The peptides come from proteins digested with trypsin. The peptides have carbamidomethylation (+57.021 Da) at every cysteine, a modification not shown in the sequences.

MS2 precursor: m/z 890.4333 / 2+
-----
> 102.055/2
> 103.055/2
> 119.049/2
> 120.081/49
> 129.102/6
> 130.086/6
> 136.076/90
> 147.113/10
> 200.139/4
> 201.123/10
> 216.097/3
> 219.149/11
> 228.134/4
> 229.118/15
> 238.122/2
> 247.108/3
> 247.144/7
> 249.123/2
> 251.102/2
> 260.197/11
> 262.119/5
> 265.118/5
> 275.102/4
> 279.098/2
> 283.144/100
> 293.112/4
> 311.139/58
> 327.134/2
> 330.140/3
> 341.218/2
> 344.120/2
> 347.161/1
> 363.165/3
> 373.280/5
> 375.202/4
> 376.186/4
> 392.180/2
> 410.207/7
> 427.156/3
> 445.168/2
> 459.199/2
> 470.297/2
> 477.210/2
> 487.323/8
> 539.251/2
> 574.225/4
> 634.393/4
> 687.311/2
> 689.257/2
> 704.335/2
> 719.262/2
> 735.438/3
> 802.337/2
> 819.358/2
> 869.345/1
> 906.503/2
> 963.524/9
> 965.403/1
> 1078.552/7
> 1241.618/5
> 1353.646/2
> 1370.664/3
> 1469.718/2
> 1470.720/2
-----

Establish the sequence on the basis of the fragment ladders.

The precursor has m/z 890.4333 and charge 2+, which gives a neutral mass of 1778.852 Da.

Take water plus a proton (19.018) as the start and read the y series from the C-terminus:
y1 147.113: +128.095 = K
y2 260.197: +113.084 = L/I
y3 373.280: +113.083 = L/I
y4 487.323: +114.043 = N
y5 634.393: +147.070 = F
y6 735.438: +101.045 = T
y8 906.503: +171.065 = a gap (could be G + N, in either order)
y9 963.524: +57.021 = G
y10 1078.552: +115.028 = D
y11 1241.618: +163.066 = Y
y12 1370.664: +129.046 = E
y13 1469.718: +99.054 = V
How far from the last y ion to MH+? 310.14 = a gap (could be F + Y, in either order)

b series, reading in from the N-terminus, initial value a proton (1.007):
b2 311.139: +310.132 = a gap (could be F + Y, in either order)
b3 410.207: +99.068 = V
b4 539.251: +129.044 = E

Reading, N- to C-terminus: <310.132>VEYDG<171.065>TFNLLK (unresolved stretches are given as masses). Read L as L or I.

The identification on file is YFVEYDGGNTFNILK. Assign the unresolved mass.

YF accounts for the 310.132 gap (calc. 310.132).
GN accounts for the 171.065 gap (calc. 171.064).
Whole peptide: calculated 1778.852 Da, measured 1778.852.

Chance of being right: 0.99
Labelled peaks: 283.144 = a2 | 136.076 = Imm-Y | 311.139 = b2 | 120.081 = Imm-F | 229.118 = internal VE | 219.149 = internal FV-CO | 260.197 = y2 | 201.123 = internal VE-CO | 147.113 = y1 | 963.524 = y9 | 487.323 = y4 | 410.207 = b3 | 1078.552 = y10 | 247.144 = internal FV | 129.102 = y1-H2O | 130.086 = y1-NH3 | 1241.618 = y11 | 265.118 = internal EY-CO | 373.280 = y3 | 262.119 = internal FN | 275.102 = internal EY-H2O | 293.112 = internal EY | 634.393 = y5 | 376.186 = internal FVE | 228.134 = internal NI | 200.139 = internal NI-CO | 375.202 = internal FNI | 216.097 = internal NT | 1370.664 = y12 | 735.438 = y6 | 363.165 = internal NTF | 330.140 = internal GGNT | 344.120 = internal DGGN | 470.297 = y4-NH3 | 906.503 = y8 | 1470.720 = y13 13C | 539.251 = b4 | 1469.718 = y13 | 279.098 = internal YD | 392.180 = internal VEY | 341.218 = internal NIL | 102.055 = Imm-E | 249.123 = internal TF | 251.102 = internal YD-CO | 477.210 = internal NTFN